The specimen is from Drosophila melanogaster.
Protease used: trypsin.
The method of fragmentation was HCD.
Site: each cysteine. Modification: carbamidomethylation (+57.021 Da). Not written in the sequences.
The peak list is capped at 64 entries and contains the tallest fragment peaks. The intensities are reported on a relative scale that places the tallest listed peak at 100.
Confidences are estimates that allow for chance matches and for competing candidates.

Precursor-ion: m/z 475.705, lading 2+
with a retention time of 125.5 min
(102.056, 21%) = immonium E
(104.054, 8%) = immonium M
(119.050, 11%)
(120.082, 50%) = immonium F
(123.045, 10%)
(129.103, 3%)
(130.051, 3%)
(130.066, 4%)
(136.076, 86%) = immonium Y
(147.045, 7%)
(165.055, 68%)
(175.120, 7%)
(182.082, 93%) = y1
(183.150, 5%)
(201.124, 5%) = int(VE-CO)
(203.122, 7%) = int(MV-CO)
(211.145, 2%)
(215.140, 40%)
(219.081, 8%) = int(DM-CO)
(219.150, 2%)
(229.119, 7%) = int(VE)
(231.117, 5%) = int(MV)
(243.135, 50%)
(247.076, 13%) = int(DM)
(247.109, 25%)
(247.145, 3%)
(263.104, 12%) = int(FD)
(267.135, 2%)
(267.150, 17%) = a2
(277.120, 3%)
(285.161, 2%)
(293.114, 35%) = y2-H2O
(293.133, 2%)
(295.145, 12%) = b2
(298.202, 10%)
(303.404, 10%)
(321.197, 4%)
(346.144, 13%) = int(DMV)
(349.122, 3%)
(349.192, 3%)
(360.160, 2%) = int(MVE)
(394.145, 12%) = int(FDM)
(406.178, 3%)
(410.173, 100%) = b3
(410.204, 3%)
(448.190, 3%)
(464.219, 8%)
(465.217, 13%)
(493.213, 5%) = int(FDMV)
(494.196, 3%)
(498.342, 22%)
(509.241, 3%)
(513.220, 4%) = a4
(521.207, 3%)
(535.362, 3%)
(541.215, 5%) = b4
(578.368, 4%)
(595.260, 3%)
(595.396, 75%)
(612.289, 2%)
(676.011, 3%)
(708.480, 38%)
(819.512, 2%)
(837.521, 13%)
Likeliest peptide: FFDMVEY
Assignment confidence: fair
Neutral mass: 949.395 Da